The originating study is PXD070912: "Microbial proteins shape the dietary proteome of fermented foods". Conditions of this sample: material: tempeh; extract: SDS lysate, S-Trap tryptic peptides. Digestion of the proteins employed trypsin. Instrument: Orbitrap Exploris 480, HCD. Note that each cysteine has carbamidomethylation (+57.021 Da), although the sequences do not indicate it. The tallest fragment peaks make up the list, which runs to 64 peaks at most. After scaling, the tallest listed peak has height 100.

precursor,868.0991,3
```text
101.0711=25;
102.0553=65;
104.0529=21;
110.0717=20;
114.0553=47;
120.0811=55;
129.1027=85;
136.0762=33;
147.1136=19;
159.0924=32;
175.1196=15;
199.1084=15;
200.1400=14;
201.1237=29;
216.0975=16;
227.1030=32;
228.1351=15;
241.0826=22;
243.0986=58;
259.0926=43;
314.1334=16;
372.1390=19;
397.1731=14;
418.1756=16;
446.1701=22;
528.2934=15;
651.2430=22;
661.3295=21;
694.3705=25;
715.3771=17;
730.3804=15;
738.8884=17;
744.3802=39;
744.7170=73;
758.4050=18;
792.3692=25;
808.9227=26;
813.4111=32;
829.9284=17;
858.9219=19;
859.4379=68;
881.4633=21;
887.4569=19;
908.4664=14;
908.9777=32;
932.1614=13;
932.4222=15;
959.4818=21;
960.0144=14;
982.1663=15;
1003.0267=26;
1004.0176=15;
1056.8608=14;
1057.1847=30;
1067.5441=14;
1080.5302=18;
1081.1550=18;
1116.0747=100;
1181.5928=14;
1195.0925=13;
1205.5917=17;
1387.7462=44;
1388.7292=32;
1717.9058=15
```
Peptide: (ac)-AEEPESTVTTGAPDESLLDKITEK, 0.90
Modified residues: acetylation on the N-terminus
Formula: C110H180N26O46
Calculated mass: 2601.2545 Da
Precursor mass error: +8.1 ppm
Matched intensity: 46%
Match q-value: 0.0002
Measured neutral mass: 2601.275 Da
Residues whose order the peaks leave open: S6-T7, G11-A12, P13-E23
What each peak is: [(147.11, "y1"), (1387.75, "y12"), (694.37, "y12^2"), (758.41, "y14^2"), (808.92, "y15^2"), (1717.91, "y16"), (859.44, "y16^2"), (908.98, "y17^2"), (1003.03, "y19^2"), (1067.54, "y20^2"), (1116.07, "y21^2"), (744.38, "y21^3"), (114.06, "b1"), (243.10, "b2"), (372.14, "b3"), (129.10, "y1-H2O"), (314.13, "internal PES"), (102.06, "E immonium"), (744.72, "y21^3 13C")]